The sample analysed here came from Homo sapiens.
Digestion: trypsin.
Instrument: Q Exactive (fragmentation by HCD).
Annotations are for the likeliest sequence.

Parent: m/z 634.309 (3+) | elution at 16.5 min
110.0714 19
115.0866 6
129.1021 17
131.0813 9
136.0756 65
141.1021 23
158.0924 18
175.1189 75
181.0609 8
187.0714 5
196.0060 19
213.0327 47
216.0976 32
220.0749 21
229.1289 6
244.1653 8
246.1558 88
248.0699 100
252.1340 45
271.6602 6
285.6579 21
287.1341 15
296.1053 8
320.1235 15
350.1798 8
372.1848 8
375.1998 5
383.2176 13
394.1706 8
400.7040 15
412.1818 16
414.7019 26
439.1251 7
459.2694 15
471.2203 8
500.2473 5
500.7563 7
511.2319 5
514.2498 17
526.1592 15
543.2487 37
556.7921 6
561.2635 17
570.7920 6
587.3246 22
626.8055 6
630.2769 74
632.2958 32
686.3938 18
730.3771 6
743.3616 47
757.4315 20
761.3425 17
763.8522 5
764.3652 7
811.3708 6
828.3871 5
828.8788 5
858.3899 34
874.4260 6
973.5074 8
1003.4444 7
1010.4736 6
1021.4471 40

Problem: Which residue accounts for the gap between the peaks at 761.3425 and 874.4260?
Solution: The gap is 113.0835, which matches leucine or isoleucine (L/I), residue mass 113.0841.

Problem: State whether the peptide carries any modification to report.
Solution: No reportable modification.

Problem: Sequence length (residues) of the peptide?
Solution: The peptide is 17 residues long.

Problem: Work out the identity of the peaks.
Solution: 175.1189 (y1 +R); 246.1558 (y2 +A); 375.1998 (y3 +E); 561.2635 (y5 +GE); 632.2958 (y6 +A); 761.3425 (y7 +E); 874.4260 (y8 +L); 285.6579 (b4 2+); 350.1798 (b5 2+ +E); 414.7019 (b6 2+ +E); 514.2498 (b9 2+ +AGA); 570.7920 (b10 2+ +L); 158.0924 (y1-NH3); 229.1289 (y2-NH3); 543.2487 (y5-H2O); 811.3708 (b6-NH3); 1010.4736 (b9-NH3); 626.8055 (b11-NH3 2+)

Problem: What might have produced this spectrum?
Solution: RRQEEEAGALEAGEEAR [near certain]

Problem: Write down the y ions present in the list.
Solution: y1, y2, y3, y5, y6, y7 and y8.

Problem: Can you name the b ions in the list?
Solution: b4, b5, b6, b9 and b10.